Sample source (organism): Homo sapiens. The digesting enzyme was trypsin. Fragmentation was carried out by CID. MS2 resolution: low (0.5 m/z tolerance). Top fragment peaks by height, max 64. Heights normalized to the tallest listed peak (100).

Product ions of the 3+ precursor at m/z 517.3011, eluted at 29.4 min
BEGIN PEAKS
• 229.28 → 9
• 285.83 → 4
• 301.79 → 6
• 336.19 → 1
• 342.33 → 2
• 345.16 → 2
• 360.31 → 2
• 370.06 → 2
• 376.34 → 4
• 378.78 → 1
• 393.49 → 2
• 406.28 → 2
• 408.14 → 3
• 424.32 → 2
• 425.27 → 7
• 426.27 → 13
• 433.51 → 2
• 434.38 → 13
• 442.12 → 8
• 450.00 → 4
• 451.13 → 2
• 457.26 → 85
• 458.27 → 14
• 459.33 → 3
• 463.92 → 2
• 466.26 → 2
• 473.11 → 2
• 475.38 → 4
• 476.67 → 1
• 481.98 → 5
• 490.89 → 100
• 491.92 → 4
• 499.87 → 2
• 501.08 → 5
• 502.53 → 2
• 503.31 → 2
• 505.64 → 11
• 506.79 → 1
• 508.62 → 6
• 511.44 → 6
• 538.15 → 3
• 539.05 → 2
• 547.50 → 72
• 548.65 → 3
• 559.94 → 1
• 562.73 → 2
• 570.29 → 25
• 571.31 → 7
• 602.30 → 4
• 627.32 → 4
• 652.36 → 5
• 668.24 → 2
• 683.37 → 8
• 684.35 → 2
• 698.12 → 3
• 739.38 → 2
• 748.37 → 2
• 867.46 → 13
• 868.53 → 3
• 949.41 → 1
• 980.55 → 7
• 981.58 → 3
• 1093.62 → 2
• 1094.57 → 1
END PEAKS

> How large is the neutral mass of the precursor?
That works out to 1548.881 Da: (m/z − 1.00728) × 3.

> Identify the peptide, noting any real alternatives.
(+229.16)-PVPESQLLPGQR
Probability correct: 99%
Alternatives: none found

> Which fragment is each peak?
mz,ion
229.28,y4++
360.31,y3
425.27,b6-H2O++
426.27,b2
434.38,b6++
457.26,y4
458.27,y4 M+1
490.89,b7++
505.64,y9-H2O++ or y9-NH3++
547.50,b8++
562.73,y10++
570.29,y5
571.31,y5 M+1
652.36,b4
683.37,y6
684.35,y6 M+1
739.38,b5
867.46,b6
868.53,b6 M+1
980.55,b7
981.58,b7 M+1
1093.62,b8
1094.57,b8 M+1

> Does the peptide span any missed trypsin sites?
No, none.